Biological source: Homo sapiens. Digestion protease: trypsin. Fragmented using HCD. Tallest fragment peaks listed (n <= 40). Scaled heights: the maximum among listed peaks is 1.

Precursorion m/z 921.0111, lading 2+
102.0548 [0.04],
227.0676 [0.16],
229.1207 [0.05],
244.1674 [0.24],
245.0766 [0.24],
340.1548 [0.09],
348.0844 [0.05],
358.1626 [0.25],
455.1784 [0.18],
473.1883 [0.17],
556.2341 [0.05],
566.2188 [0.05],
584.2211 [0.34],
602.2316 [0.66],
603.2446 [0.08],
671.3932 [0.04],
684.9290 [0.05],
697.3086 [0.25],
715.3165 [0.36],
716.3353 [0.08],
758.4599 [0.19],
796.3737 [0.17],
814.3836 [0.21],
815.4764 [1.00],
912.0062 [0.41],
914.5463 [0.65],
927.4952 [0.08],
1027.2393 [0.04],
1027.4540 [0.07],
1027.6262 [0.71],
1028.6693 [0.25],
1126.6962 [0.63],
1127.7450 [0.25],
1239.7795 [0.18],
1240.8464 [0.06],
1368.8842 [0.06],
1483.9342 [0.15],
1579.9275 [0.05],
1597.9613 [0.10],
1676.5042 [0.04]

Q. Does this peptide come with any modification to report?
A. Yes, modified as follows: acetylation on the N-terminus.

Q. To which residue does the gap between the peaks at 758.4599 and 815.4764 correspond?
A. The residue matching the gap of 57.0165 is glycine (G), residue mass 57.0215.

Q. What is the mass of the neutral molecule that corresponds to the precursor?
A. The calculation (m/z − 1.00728) × 2 returns 1840.008 Da.

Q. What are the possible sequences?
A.
1) [+42.0106]-SDIDEIVLVGGSTRIPK (confidence 99%)

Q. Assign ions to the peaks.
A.
  244.1674 y2
  758.4599 y7
  815.4764 y8
  914.5463 y9
  1027.6262 y10
  1126.6962 y11
  1239.7795 y12
  245.0766 b2
  358.1626 b3
  473.1883 b4
  602.2316 b5
  715.3165 b6
  814.3836 b7
  227.0676 b2-18
  340.1548 b3-18
  455.1784 b4-18
  584.2211 b5-18
  697.3086 b6-18
  796.3737 b7-18
  102.0548 a1
  912.0062 p-18^2
  229.1207 internal DI

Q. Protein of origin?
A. Endoplasmic reticulum chaperone BiP (HSPA5, P11021), residues 354 to 370.

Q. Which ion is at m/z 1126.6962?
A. Ion y11 is the peak at m/z 1126.6962: the last 11 residues (VLVGGSTRIPK), charge 1+.

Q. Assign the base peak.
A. mz=815.4764; ion=y8; description=the last 8 residues (GGSTRIPK), charge 1+

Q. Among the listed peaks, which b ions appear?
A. b2, b3, b4, b5, b6 and b7.